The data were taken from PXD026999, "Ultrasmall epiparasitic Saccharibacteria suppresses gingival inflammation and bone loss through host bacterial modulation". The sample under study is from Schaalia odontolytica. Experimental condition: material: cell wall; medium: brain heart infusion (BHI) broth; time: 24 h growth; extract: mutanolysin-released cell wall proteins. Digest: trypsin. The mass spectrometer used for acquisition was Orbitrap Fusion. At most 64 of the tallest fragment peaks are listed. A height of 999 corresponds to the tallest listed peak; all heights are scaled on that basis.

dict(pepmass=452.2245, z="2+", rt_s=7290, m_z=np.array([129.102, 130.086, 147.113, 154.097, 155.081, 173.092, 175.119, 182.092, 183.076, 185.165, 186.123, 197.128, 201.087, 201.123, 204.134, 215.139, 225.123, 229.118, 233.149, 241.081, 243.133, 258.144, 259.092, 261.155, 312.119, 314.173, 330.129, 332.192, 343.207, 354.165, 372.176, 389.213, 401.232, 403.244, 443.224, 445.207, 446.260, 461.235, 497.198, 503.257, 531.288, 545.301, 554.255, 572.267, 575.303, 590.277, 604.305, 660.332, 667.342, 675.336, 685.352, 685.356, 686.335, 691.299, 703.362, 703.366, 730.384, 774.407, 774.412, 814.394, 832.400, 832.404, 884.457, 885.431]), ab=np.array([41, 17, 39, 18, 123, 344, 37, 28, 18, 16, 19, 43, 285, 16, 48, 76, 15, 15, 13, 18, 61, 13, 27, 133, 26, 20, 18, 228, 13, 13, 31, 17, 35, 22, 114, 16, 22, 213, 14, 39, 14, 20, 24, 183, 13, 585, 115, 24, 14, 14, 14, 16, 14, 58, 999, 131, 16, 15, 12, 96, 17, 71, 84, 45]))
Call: AEIEEAGGK (confident)
Monoisotopic mass: 902.4345 Da | Precursor neutral mass: 902.434 Da | Order not shown by the fragments: none
Matched peaks:
147.113	y1 +K
204.134	y2 +G
261.155	y3 +G
332.192	y4 +A
461.235	y5 +E
590.277	y6 +E
703.362	y7 +I
832.404	y8 +E
201.087	b2 +AE
314.173	b3 +I
129.102	y1-H2O
130.086	y1-NH3
186.123	y2-H2O
685.352	y7-H2O
686.335	y7-NH3
814.394	y8-H2O
183.076	b2-H2O
173.092	a2
443.224	precursor-H2O 2+
215.139	internal EI-CO
225.123	internal EI-H2O
241.081	internal EE-H2O
243.133	internal EI
259.092	internal EE
312.119	internal EEA-H2O
330.129	internal EEA
354.165	internal EIE-H2O
372.176	internal EIE